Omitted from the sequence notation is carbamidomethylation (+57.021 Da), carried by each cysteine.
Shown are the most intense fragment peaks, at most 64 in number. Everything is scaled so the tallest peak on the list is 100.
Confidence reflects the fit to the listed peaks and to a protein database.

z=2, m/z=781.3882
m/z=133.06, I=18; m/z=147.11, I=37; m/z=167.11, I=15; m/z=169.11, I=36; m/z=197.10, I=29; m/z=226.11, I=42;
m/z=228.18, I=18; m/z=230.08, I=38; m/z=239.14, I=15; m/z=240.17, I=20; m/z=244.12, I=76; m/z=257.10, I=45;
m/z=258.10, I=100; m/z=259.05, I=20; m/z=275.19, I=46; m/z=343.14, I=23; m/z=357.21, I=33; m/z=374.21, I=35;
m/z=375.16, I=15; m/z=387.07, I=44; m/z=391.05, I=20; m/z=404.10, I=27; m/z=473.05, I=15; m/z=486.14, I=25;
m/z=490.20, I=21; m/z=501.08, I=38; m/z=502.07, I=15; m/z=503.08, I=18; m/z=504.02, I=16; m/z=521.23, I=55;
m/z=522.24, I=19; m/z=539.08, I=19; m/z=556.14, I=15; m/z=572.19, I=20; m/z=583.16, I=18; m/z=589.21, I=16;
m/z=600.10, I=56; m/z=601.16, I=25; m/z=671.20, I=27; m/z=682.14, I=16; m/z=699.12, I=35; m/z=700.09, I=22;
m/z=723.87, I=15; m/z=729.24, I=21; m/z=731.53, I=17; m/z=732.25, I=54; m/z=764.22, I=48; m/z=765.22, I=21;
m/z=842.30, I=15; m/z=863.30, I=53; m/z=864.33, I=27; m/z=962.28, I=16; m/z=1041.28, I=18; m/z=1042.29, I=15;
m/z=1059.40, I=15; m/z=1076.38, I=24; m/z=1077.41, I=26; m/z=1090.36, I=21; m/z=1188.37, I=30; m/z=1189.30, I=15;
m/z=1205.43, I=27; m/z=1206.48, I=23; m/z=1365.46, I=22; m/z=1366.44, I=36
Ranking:
- VPCENVVNEFVQK: 0.99
Elemental formula: C68H108N18O22S
Bonds covered: 11 of 12
Peak assignments: y1 = 147.11, a2 = 169.11, b2 = 197.10, y2-H2O = 257.10, y2 = 275.19, b3 = 357.21, y3 = 374.21, b4 = 486.14, y4-H2O = 503.08, y4 = 521.23, y4 M+1 = 522.24, a5 = 572.19, b5-NH3 = 583.16, b5 = 600.10, b5 M+1 = 601.16, b6-NH3 = 682.14, b6 = 699.12, y12^2 = 732.25, y6 = 764.22, y6 M+1 = 765.22, y7 = 863.30, y7 M+1 = 864.33, y8 = 962.28, b9 = 1041.28, y9-NH3 = 1059.40, y9 = 1076.38, b10 = 1188.37, b10 M+1 = 1189.30, y10 = 1205.43, y10 M+1 = 1206.48, y11 = 1365.46

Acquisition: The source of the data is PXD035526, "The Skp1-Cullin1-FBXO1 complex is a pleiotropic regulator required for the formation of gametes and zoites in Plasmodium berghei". This one is from Plasmodium berghei anka. The study examines the role of the SKP1/Cullin1/FBXO1 E3 ubiquitin ligase complex across Plasmodium berghei development. These runs are anti-HA co-immunoprecipitations of HA-tagged complex components (for example RBX1, SKP1, FBXO1, FBXL2, CDPK1) from purified gametocytes or ookinetes, compared with untagged wild-type controls, to identify interacting proteins. Sample conditions: strain: ANKA; extract: anti-HA co-immunoprecipitation. Fragment tolerance: 0.5 m/z.